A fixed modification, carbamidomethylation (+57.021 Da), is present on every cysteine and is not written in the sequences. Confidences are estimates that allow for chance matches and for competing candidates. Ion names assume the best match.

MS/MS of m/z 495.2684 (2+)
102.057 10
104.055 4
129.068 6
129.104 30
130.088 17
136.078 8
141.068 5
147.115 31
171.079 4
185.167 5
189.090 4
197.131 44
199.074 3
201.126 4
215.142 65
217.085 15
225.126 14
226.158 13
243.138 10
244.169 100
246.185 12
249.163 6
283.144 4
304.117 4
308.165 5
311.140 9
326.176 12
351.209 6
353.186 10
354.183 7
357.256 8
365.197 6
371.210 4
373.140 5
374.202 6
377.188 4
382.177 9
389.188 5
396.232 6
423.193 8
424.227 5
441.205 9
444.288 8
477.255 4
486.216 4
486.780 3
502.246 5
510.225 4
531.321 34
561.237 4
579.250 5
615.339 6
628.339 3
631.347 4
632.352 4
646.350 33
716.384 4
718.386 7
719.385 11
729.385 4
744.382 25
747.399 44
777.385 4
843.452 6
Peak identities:
y1 +K 147.12
y2 +P 244.17
y3 +L 357.26
y4 +S 444.29
y5 +S 531.32
y6 +D 646.35
y7 +T 747.40
y7++ 374.20
b2 +EL 243.14
y1-H2O 129.10
y1-NH3 130.09
y2-H2O 226.16
y6-H2O 628.34
y7-H2O 729.39
y7-H2O++ 365.20
y8-NH3 843.45
b2-H2O 225.13
b3-H2O 326.18
b4-H2O 441.21
a1 102.06
a2 215.14
internal TD-CO 189.09
internal TD-H2O 199.07
internal SL 201.13
internal TD 217.09
internal TDS 304.12
Match: ELTDSSLPK - near certain
Share of listed intensity explained: 64%
Backbone bonds with an ion: 7 of 8
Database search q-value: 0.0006
Protein: Chromosomal replication initiator protein DnaA (dnaA, A0A1D2KLJ2)
Protein's organism: Brochothrix thermosphacta
Precursor neutral mass: 988.522 Da
Residues the ladder does not order: E1-L2

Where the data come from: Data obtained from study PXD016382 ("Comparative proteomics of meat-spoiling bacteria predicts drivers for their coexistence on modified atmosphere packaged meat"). The sample: material: bacterial cells; medium: meat simulation medium; time: exponential growth phase. Cleavage enzyme: trypsin. Spectra from Q Exactive HF-X, fragmentation method HCD.